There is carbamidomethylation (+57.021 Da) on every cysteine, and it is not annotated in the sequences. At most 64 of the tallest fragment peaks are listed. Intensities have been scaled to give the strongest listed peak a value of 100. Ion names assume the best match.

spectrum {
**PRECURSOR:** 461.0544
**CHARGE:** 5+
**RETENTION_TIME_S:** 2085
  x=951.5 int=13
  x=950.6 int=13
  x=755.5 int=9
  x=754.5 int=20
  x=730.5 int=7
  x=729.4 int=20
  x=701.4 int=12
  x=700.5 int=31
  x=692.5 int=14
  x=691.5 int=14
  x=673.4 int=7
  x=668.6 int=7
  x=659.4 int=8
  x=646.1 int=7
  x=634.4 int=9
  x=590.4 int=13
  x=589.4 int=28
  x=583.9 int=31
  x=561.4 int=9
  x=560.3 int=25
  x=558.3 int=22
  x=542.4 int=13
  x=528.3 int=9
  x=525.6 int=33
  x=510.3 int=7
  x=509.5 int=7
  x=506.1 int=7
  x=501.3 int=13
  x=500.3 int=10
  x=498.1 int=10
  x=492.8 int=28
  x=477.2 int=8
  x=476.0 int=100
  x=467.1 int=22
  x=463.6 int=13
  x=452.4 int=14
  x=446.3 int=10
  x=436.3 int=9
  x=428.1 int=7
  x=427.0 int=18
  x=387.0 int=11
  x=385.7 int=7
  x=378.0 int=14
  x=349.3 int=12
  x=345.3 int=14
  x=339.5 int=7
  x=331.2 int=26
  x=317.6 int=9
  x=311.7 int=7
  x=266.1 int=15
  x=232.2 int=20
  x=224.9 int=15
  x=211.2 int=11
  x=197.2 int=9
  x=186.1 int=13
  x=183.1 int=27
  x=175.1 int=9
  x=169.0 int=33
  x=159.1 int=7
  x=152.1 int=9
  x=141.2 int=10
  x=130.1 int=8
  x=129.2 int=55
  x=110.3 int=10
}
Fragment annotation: 175.1 (y1 +R), 232.2 (y2 +G), 345.3 (y3 +L), 446.3 (y4 +T), 560.3 (y5 +N), 349.3 (y6²⁺ +H), 754.5 (y7 +G), 378.0 (y7²⁺), 950.6 (y9 +PV), 476.0 (y9²⁺), 525.6 (y10²⁺ +V), 589.4 (y11²⁺ +K), 646.1 (y12²⁺ +I), 463.6 (y13³⁺ +P), 186.1 (b2 +GQ), 169.0 (b2-NH3), 542.4 (y5-H2O or a5), 110.3 (imm. H), 561.4 (y5 M+1), 755.5 (y7 M+1)
ID: GQEVRDTGAPIKVPVGHNTLGR (confidence 99%)
Elemental formula: C98H165N33O31
Calculated monoisotopic mass: 2300.2349 Da
Intensity explained: 40%
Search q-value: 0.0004
From protein: ATP synthase subunit beta (atpD, A0A1S1P256)
Taxon: Methylorubrum extorquens
Observed mass: 2300.236 Da
Order not shown by the fragments: G1-Q2, E3-A9, P14-V15

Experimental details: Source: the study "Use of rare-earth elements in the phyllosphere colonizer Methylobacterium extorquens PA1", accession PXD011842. Sample species: Methylorubrum extorquens PA1. Sample details: strain: PA1; material: bacterial cells. Proteins were cut into peptides with trypsin. Acquisition details: instrument Orbitrap Fusion, fragmentation HCD. Fragment tolerance: 0.5 m/z.